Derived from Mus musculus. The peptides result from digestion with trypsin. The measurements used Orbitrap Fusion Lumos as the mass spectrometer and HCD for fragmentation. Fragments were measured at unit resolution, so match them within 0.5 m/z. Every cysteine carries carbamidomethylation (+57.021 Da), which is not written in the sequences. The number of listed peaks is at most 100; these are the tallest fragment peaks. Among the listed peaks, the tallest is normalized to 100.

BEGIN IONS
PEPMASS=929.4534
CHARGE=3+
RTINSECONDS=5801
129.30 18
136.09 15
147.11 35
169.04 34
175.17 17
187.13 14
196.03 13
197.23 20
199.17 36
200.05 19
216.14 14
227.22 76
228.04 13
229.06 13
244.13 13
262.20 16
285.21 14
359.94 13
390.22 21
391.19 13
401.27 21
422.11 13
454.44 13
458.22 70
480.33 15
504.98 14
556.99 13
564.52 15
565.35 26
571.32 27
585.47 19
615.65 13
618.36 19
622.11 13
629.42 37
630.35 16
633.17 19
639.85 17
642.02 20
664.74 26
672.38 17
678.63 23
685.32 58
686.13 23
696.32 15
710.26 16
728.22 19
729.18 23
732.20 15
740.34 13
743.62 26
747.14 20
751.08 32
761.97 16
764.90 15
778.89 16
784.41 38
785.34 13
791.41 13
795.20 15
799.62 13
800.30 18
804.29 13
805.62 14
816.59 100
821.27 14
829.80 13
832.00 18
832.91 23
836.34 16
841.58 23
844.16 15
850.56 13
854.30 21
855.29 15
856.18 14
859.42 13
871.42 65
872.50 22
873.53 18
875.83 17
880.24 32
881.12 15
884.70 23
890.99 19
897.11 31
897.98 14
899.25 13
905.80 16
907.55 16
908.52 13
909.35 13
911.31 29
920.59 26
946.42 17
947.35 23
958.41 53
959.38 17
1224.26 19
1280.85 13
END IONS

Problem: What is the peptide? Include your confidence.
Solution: AAGLETVGHYEEVELTESSVNLGPER (prob. 0.99)

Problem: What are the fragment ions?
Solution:
y1	175.17
y3	401.27
y4	458.22
y5	571.32
y6	685.32
y7	784.41
y8	871.42
y15++	829.80
b9	836.34
b12++	629.42
b14++	743.62
b16++	850.56
a4	285.21
y9 or b18++	958.41
imm. Y	136.09
y6 M+1	686.13
y7 M+1	785.34
y8 M+1	872.50

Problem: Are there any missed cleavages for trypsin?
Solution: None were missed.

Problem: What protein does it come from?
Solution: Ribosomal protein S6 kinase beta-2 (Rps6kb2, Q9Z1M4), residues 36 to 61.